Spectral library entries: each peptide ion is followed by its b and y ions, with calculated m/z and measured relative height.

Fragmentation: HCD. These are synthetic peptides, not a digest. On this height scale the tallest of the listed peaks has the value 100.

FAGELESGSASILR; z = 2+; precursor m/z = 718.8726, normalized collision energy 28
175.119,7 (y1)
219.113,31 (b2)
276.134,18 (b3)
288.203,8 (y2)
401.287,4 (y3)
405.177,33 (b4)
460.246,1 (y9++)
488.319,10 (y4)
516.788,4 (y10++)
518.261,12 (b5)
559.356,10 (y5)
581.309,1 (y11++)
609.820,4 (y12++)
645.338,3 (y13++)
646.388,12 (y6)
647.304,9 (b6)
703.410,47 (y7)
734.336,3 (b7)
790.442,97 (y8)
878.389,1 (b9)
919.484,100 (y9)
949.426,1 (b10)
1032.568,61 (y10)
1161.611,6 (y11)
1218.632,32 (y12)
1289.670,4 (y13)

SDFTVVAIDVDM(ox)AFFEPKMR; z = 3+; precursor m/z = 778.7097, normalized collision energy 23
175.119,1 (y1)
203.066,3 (b2)
350.135,9 (b3)
451.182,12 (b4)
550.251,16 (b5)
644.297,3 (y10++)
649.319,9 (b6)
693.831,5 (y11++)
720.356,7 (b7)
751.344,18 (y12++)
807.886,32 (y13++)
833.440,2 (b8)
843.405,58 (y14++)
892.939,100 (y15++)
942.473,29 (y16++)
992.997,17 (y17++)
1025.524,1 (y8)
1066.531,4 (y18++)

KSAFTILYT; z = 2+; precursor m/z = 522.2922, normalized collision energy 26
120.066,53 (y1)
216.134,1 (b2)
283.129,69 (y2)
287.171,1 (b3)
324.689,2 (b6++)
381.231,10 (b7++)
396.213,3 (y3)
434.240,4 (b4)
462.763,2 (b8++)
509.297,1 (y4)
535.287,5 (b5)
610.345,1 (y5)
648.372,33 (b6)
761.456,100 (b7)
924.519,32 (b8)

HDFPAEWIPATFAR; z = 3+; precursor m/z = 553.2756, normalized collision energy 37
175.119,8 (y1)
246.156,2 (y2)
253.093,11 (b2)
331.685,14 (y6++)
349.151,1 (b6++)
393.224,3 (y3)
400.162,19 (b3)
442.190,1 (b7++)
494.272,13 (y4)
497.214,1 (b4)
565.309,17 (y5)
568.251,7 (b5)
662.362,100 (y6)
697.294,31 (b6)
775.446,3 (y7)
883.373,16 (b7)
961.525,1 (y8)
996.457,1 (b8)

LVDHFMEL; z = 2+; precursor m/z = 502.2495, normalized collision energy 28
132.102,100 (y1)
213.160,17 (b2)
261.145,9 (y2)
436.702,10 (b7++)
465.246,12 (b4)
612.314,35 (b5)
676.312,6 (y5)
743.354,59 (b6)
791.339,45 (y6)
872.397,82 (b7)
890.408,27 (y7)